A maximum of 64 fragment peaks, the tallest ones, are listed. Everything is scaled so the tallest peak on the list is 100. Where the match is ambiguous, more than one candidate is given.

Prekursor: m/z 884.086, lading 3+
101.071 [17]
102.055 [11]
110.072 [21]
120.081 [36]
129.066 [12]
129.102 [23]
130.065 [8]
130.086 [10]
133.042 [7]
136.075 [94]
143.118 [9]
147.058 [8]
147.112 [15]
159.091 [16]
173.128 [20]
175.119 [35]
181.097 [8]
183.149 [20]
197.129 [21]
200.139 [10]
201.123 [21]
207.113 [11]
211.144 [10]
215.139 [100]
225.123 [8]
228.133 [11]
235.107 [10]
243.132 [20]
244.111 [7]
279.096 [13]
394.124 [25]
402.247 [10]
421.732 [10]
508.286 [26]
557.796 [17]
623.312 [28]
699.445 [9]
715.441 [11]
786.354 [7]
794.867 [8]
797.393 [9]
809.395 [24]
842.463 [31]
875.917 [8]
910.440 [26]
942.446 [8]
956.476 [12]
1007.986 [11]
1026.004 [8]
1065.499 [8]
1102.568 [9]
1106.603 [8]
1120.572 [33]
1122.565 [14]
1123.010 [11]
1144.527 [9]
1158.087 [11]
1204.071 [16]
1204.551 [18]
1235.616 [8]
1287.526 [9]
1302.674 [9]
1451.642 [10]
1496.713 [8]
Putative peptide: EIYDDLQ[Deamidated]ALHTDDPLTWDYVAR, 0.98
Share of listed intensity explained: 56%
Taxon: Homo sapiens
Measured neutral mass: 2649.236 Da
Order taken from the database: E1-I2, L6-L9, H10-D12, P14-L15, Y19-A21
Peaks accounted for:
a(1): 102.055
imm. H: 110.072
imm. Y: 136.075
imm. W: 159.091
y(1): 175.119
internal PL-CO: 183.149
internal PL: 211.144
a(2): 215.139
b(2)-H2O: 225.123
b(2): 243.132
internal YD: 279.096
internal YDD: 394.124
y(4): 508.286
y(5): 623.312
y(13)-NH3++: 786.354
y(13)++: 794.867
y(6): 809.395
y(7): 910.440
y(16)-H2O++: 942.446
y(17)++: 1007.986
y(18)++: 1065.499
y(9)-H2O: 1102.568
y(9): 1120.572
y(19)++: 1123.010
b(19)-H2O++: 1144.527
y(20)++: 1204.551
y(10): 1235.616

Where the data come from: The sample under study is from Homo sapiens. Digestion was done with trypsin. Dissociation method: HCD.